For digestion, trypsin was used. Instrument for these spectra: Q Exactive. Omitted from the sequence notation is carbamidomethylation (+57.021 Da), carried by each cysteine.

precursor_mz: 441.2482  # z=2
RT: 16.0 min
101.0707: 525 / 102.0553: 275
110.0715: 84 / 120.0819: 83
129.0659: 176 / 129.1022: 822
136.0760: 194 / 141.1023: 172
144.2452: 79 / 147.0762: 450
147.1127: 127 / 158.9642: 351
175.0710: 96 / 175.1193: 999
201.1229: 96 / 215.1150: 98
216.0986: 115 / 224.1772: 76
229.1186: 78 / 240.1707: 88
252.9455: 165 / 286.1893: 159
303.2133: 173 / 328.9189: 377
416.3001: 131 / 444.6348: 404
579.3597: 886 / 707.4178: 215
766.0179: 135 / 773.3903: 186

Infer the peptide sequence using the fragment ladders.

Neutral mass 880.482 Da (precursor m/z 441.2482, 2+).

y series from the C-terminal end, starting value H2O + H+ (19.018):
y1 175.1193: +156.1015 = R
y2 303.2133: +128.0940 = K
y3 416.3001: +113.0868 = L/I
y4 579.3597: +163.0596 = Y
y5 707.4178: +128.0581 = Q
Taking the last y ion from MH+ leaves 174.07 = possibly S + S

These steps get as far as [gap 174.07]QYLKR, leaving the gaps open. L is written for L/I.

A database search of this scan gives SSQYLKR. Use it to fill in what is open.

The gap of 174.07 is SS, calculated 174.064.
The whole peptide comes to 880.477 Da, against 880.482 measured.

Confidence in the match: near certain, 99%
Assignments: [(175.1193, "y1"), (303.2133, "y2"), (416.3001, "y3"), (579.3597, "y4"), (707.4178, "y5"), (175.0710, "b2"), (286.1893, "y2-NH3"), (147.0762, "a2"), (216.0986, "internal SQ"), (101.0707, "Imm-Q"), (136.0760, "Imm-Y")]